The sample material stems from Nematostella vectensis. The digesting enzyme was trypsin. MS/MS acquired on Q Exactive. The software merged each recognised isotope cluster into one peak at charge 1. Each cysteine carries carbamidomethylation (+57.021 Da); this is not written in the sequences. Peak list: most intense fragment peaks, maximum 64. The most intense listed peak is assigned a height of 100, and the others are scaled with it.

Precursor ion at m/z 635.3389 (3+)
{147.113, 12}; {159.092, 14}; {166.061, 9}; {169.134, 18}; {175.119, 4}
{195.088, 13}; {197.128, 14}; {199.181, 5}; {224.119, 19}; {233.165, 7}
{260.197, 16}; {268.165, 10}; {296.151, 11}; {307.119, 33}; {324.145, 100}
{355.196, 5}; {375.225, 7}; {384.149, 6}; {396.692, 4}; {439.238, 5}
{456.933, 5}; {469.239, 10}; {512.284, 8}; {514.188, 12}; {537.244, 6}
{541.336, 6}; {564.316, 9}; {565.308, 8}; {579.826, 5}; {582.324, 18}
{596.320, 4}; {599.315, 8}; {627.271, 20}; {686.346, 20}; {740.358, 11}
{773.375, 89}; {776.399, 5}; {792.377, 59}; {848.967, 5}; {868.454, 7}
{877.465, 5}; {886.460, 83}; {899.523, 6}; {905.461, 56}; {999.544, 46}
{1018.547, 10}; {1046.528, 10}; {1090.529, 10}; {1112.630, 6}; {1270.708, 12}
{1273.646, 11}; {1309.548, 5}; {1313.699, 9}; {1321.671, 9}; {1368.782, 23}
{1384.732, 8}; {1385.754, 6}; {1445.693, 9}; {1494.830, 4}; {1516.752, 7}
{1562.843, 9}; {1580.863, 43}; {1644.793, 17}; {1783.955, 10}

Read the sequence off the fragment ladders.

A precursor at m/z 635.3389 with charge 3+ means a neutral mass of 1902.995 Da.

From a start of water plus a proton (19.018), the y ions read from the C-terminal end:
y1 147.113: +128.095 = K
y2 260.197: +113.084 = L/I
y3 375.225: +115.028 = D
y4 512.284: +137.059 = H
y5 599.315: +87.031 = S
y6 686.346: +87.031 = S
y7 773.375: +87.029 = S
y8 886.460: +113.085 = L/I
y9 999.544: +113.084 = L/I
y10 1112.630: +113.086 = L/I
y12 1313.699: +201.069 = possibly N + S
y13 1384.732: +71.033 = A
y15 1580.863: +196.131 = possibly P + V
What remains between the final y ion and the whole peptide (MH+)? 323.14 = possibly H + W

Take a proton (1.007) as the start and read the b series from the N-terminus:
b2 324.145: +323.138 = possibly H + W
b ion 792.377: +468.232 = a gap, left open
b ion 905.461: +113.084 = L/I
b ion 1018.547: +113.086 = L/I
b ion 1644.793: +626.246 = a gap, left open
Beyond the last b ion, up to the whole peptide (MH+, less water): 241.20 = possibly K + L/I

These steps get as far as [323.138 Da][196.131 Da]A[201.069 Da]LLLSSSHDLK, leaving the gaps open. Mass does not tell L from I, so L stands for either.

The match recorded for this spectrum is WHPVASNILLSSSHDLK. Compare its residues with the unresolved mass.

WH weighs 323.138, for the gap of 323.138.
PV weighs 196.121, for the gap of 196.131.
SN weighs 201.075, for the gap of 201.069.
The whole peptide comes to 1902.995 Da, against 1902.995 measured.

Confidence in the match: 0.99
Fragment ions: b2 at 324.145, y7 at 773.375, y8 at 886.460, b7 at 792.377, b8 at 905.461, y9 at 999.544, y15 at 1580.863, y6 at 686.346, internal-PV-28 at 169.134, internal-PVASNI at 582.324, b15 at 1644.793, y2 at 260.197, imm. W at 159.092, internal-PV at 197.128, y1 at 147.113, b5(2+) at 296.151, internal-PVASN at 469.239, internal-PVA at 268.165, b9 at 1018.547, y12 at 1313.699, y15-18 at 1562.843, y5 at 599.315, y13 at 1384.732, y4 at 512.284, y3 at 375.225, y8-18 at 868.454, y10 at 1112.630, internal-PVAS at 355.196, a8 at 877.465, b7(2+) at 396.692